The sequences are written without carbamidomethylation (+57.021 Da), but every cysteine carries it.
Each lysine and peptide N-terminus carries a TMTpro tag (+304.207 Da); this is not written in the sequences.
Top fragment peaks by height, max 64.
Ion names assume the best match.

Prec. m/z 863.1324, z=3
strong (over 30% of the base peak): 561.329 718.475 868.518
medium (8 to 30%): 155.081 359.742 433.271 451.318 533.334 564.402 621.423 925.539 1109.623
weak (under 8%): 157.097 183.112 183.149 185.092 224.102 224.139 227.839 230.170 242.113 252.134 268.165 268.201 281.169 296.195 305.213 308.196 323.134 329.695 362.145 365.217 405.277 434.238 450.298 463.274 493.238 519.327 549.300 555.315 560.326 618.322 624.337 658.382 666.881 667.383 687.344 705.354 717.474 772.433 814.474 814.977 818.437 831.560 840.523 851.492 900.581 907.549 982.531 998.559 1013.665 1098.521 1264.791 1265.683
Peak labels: y(1) +K = 451.32; y(2) +L = 564.40; y(3) +G = 621.42; y(4) +P = 718.48; y(4)++ = 359.74; y(5) +L = 831.56; y(6) +S[Phospho] = 998.56; b(1) +Q = 433.27; b(2) +Q = 561.33; b(3) +P = 658.38; b(5) +PL = 868.52; b(6) +G = 925.54; b(8) +PS = 1109.62; y(6)-H3PO4 = 900.58; y(7)-H3PO4 = 1013.67; b(5)-NH3 = 851.49; b(10)-H3PO4 = 1265.68; a(1) = 405.28; a(2) = 533.33; a(5) = 840.52; internal GP = 155.08; internal PS-CO = 157.10; internal PS = 185.09; internal GPS-H2O = 224.10; internal GPS = 242.11; internal PLG = 268.17; internal PPL = 308.20; internal PPLG = 365.22; internal PPLGPS = 549.30; cleaved tag = 305.21
Assignment: QQPPLGPSSS[Phospho]LLS[Phospho]LPGLK [55%] / QQPPLGPSS[Phospho]SLLS[Phospho]LPGLK [40%]
Too few site-determining ions to place the modification firmly.
Neutral mass: 2586.375 Da

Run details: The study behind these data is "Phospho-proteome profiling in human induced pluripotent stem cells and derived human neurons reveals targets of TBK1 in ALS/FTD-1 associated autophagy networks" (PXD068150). Taxon: Homo sapiens. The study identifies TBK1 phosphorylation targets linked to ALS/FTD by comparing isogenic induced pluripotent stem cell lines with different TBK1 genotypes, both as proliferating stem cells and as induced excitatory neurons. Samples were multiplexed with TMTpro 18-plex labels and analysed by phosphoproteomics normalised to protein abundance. Proteins were proteolysed with trypsin. MS2 fragmentation method: HCD.